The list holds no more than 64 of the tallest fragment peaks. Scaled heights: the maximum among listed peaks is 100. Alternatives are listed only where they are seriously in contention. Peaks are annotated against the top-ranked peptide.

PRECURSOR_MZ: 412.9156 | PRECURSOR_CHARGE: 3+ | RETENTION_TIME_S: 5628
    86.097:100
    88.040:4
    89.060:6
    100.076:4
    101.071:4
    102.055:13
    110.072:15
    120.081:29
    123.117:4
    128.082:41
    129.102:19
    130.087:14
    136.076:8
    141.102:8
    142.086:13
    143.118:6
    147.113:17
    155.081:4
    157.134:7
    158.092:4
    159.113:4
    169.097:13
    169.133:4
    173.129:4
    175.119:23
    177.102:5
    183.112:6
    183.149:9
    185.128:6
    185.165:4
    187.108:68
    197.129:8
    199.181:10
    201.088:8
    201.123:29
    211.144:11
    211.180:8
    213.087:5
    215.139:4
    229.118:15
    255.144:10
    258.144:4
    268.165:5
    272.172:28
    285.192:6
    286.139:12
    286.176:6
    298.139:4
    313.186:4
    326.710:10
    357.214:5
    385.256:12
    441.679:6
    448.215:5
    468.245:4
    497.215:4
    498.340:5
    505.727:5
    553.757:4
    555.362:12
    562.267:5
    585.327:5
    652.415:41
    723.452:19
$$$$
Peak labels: y1 (175.12), y2 (272.17), y3 (385.26), y4 (498.34), y5 (555.36), y6 (652.42), y6^2 (326.71), y7 (723.45), b2 (229.12), b5 (585.33), y1-NH3 (158.09), y2-NH3 (255.14), a2 (201.12), internal AP-CO (141.10), internal PG (155.08), internal AP (169.10), internal IP-CO (183.15), internal IP (211.14), internal K[Carboxymethyl]A (258.14), internal PGI (268.17), internal VK[Carboxymethyl] (286.18), internal VK[Carboxymethyl]A (357.21), imm. L/I (86.10), imm. E (102.06)
Best candidate: VEVK[Carboxymethyl]APGIIPR
Confidence: 75%
Observed mass: 1235.725 Da

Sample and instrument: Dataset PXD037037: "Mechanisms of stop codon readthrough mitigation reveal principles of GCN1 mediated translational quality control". The study's record names Caenorhabditis elegans and Homo sapiens. Digestion of the proteins employed trypsin. Mass spectrometer: Q Exactive HF. Fragmentation method: HCD.